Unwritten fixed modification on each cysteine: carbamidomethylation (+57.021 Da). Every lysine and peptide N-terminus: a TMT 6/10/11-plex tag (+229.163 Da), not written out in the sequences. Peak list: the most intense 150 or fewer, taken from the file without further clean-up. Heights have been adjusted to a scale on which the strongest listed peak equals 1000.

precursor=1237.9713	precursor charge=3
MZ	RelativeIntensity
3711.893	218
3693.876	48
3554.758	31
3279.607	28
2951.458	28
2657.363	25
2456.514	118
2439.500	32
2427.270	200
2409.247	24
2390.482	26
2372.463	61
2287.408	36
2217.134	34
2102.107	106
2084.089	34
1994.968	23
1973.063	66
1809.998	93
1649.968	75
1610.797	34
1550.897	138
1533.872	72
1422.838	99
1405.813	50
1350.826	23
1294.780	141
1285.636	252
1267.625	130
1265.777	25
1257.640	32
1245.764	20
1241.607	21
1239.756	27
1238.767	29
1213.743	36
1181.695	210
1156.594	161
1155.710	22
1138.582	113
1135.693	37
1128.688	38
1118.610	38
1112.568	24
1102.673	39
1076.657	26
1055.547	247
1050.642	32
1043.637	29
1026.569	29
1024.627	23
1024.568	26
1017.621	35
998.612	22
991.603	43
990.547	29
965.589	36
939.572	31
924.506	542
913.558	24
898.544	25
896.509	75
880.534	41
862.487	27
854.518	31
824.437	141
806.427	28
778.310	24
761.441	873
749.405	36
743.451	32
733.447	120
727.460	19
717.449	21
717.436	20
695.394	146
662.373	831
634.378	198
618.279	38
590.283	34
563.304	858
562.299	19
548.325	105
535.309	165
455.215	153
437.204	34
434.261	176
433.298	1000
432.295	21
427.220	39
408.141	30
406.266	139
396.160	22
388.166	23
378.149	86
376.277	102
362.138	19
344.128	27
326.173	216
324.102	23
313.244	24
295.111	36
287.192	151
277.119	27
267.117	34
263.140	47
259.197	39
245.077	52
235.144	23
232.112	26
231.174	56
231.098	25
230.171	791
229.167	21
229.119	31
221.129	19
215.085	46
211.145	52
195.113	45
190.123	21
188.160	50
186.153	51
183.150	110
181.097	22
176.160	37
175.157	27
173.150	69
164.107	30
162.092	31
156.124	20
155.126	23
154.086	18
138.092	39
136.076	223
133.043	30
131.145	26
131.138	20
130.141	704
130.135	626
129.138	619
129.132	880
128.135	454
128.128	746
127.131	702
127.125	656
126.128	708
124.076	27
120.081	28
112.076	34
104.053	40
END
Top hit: GFEVVYMTEPIDEYCVQQLKEFDGK, probability 99%
Modified residues: only the fixed ones
Formula: C160[13C]12H262N33[15N]3O50S2
Calculated monoisotopic mass: 3710.8821 Da
Mass error: +2.7 ppm
Observed mass: 3710.892 Da
Residues whose order the peaks leave open: P10-I11
Annotated peaks: 104.053 [immonium M], 120.081 [immonium F], 126.128 [tag reporter], 127.125 [tag reporter], 127.131 [tag reporter], 128.128 [tag reporter], 128.135 [tag reporter], 129.132 [tag reporter], 129.138 [tag reporter], 130.135 [tag reporter], 130.141 [tag reporter], 131.138 [tag reporter], 131.145 [tag reporter], 133.043 [immonium C(cam)], 136.076 [immonium Y], 183.150 [internal-PI-CO], 211.145 [internal-PI], 229.119 [internal-EV], 230.171 [whole tag], 231.098 [internal-TE], 231.174 [whole tag 13C], 235.144 [internal-VY-CO], 245.077 [internal-DE], 259.197 [a1], 263.140 [internal-VY], 267.117 [internal-YM-CO], 277.119 [internal-FE], 287.192 [b1], 295.111 [internal-YM], 324.102 [internal-YC], 326.173 [internal-PID], 344.128 [internal-MTE-H2O], 362.138 [internal-MTE], 376.277 [y1], 378.149 [internal-YMT-H2O], 388.166 [internal-CVQ], 396.160 [internal-YMT], 406.266 [a2], 408.141 [internal-DEY], 433.298 [y2], 434.261 [b2], 455.215 [internal-EPID], 535.309 [a3], 548.325 [y3], 563.304 [b3], 618.279 [internal-PIDEY], 634.378 [a4], 662.373 [b4], 695.394 [y4], 733.447 [a5], 749.405 [internal-KEFD], 761.441 [b5], 778.310 [internal-PIDEYC], 806.427 [y5-H2O], 824.437 [y5], 896.509 [a6], 924.506 [b6], 1055.547 [b7], 1138.582 [b8-H2O], 1156.594 [b8], 1181.695 [y6], 1257.640 [a9], 1267.625 [b9-H2O], 1285.636 [b9], 1294.780 [y7], 1405.813 [y8-NH3], 1422.838 [y8], 1533.872 [y9-NH3], 1550.897 [y9], 1610.797 [b12], 1649.968 [y10], 1809.998 [y11], 1973.063 [y12], 2084.089 [y13-H2O], 2102.107 [y13], 2217.134 [y14], 2409.247 [y16-H2O], 2427.270 [y16], 2657.363 [y18], 2951.458 [y20], 3279.607 [b23], 3711.893 [precursor]

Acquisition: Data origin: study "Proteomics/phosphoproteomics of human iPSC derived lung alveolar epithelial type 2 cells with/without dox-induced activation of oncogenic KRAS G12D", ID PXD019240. Species of origin: Homo sapiens. Proteins were cut into peptides with trypsin. Note that the instrument was Q Exactive HF-X. Fragments with a clear isotope pattern were recalculated as singly charged ions.